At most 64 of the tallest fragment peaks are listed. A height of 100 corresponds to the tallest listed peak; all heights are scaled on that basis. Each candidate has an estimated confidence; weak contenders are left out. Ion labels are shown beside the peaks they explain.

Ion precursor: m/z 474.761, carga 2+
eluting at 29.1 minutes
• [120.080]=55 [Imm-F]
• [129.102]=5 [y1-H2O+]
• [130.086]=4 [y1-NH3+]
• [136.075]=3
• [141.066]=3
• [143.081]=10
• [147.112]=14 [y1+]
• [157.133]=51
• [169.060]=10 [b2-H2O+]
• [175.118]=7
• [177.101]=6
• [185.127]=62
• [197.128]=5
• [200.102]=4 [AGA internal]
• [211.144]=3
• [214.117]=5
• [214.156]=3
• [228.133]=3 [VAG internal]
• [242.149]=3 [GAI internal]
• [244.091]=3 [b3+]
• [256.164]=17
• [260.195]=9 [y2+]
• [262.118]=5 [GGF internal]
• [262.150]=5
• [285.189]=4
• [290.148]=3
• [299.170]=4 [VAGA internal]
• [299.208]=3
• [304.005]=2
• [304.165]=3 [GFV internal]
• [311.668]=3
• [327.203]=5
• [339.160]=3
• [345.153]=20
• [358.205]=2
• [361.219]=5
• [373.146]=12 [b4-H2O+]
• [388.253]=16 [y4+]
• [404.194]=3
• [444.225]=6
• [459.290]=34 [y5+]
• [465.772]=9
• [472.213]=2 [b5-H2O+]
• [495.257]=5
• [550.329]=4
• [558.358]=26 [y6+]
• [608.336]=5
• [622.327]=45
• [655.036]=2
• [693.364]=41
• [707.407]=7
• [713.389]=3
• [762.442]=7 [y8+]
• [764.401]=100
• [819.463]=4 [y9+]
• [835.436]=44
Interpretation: EGGFVAGAIK
Posterior probability: 0.99
Could also be: n/a
Chemical formula: C43H69N11O13
Share of listed intensity explained: 31%
Cleavages seen: 8 of 9
From protein: Nucleoporin Nup54 alpha-helical domain-containing protein (npp-1, Q9U3B9)
Taxon: Caenorhabditis elegans
Observed mass: 947.507 Da
Order taken from the database: G7-A8

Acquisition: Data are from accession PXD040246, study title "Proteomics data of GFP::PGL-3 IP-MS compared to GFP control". The specimen is from Caenorhabditis elegans. The sample: material: embryos; treatment: heat stress (26 °C); extract: GFP-Trap immunoprecipitation. Digestion was done with trypsin. Acquisition details: instrument Orbitrap Exploris 480, fragmentation HCD.